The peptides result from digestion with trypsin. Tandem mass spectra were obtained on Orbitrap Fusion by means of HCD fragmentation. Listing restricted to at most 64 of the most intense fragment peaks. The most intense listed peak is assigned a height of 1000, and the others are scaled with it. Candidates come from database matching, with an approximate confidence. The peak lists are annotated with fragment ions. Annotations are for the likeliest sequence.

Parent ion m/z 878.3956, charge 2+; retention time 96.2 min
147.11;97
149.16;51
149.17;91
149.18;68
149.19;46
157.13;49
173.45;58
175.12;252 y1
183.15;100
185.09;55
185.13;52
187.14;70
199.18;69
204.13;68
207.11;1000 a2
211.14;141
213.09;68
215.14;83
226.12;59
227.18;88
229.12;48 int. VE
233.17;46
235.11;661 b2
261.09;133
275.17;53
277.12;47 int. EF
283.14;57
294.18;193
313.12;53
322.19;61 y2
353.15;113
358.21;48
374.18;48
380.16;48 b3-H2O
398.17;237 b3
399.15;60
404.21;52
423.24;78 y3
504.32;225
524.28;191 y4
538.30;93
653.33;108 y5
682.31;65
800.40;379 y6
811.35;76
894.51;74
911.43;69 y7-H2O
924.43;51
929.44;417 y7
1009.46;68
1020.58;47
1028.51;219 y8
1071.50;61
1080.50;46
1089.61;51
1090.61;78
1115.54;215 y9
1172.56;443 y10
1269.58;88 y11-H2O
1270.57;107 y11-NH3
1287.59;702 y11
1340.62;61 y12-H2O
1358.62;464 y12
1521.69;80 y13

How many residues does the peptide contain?
It contains 15 residues.

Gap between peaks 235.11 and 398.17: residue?
Peak-to-peak difference 163.06; matches tyrosine (Y), residue mass 163.06.

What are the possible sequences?
SFYAN[+0.9840]GSVEFETTFR
Posterior probability: 0.99

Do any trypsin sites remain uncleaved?
It has none.

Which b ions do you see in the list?
b2 and b3.